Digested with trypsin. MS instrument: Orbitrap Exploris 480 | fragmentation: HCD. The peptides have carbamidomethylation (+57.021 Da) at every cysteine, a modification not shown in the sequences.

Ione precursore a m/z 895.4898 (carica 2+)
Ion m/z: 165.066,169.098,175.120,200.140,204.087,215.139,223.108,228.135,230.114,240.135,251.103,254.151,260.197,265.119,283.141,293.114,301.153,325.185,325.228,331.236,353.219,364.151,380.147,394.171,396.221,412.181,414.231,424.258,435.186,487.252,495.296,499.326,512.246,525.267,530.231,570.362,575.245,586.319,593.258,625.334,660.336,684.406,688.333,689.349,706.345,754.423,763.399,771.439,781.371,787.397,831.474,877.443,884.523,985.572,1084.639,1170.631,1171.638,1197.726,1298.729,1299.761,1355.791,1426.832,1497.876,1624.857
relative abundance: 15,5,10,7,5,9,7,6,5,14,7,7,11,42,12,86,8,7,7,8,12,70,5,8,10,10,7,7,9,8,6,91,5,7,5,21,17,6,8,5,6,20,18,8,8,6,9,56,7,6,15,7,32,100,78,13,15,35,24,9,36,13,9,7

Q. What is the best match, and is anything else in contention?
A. YEAAGTLVTLSNAPAAIK
Conf.: 0.99

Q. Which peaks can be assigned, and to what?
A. 169.098 = AP internal, 215.139 = TL internal, 230.114 = AGT internal, 240.135 = APA internal, 260.197 = y2, 265.119 = a2, 283.141 = NAP internal, 293.114 = b2, 301.153 = AAGT internal, 331.236 = y3, 353.219 = PAAI internal, 364.151 = b3, 435.186 = b4, 499.326 = y5, 570.362 = y6, 575.245 = b6-H2O, 593.258 = b6, 684.406 = y7, 688.333 = b7-H2O, 706.345 = b7, 771.439 = y8, 787.397 = b8-H2O, 884.523 = y9, 985.572 = y10, 1084.639 = y11, 1197.726 = y12, 1355.791 = y14, 1426.832 = y15, 1497.876 = y16

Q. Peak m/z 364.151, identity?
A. m/z 364.151 is identified as b3, representing the first 3 residues (YEA), charge 1+.

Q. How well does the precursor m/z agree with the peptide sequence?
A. Calculation gives m/z 895.4884, hence an error of +1.6 ppm.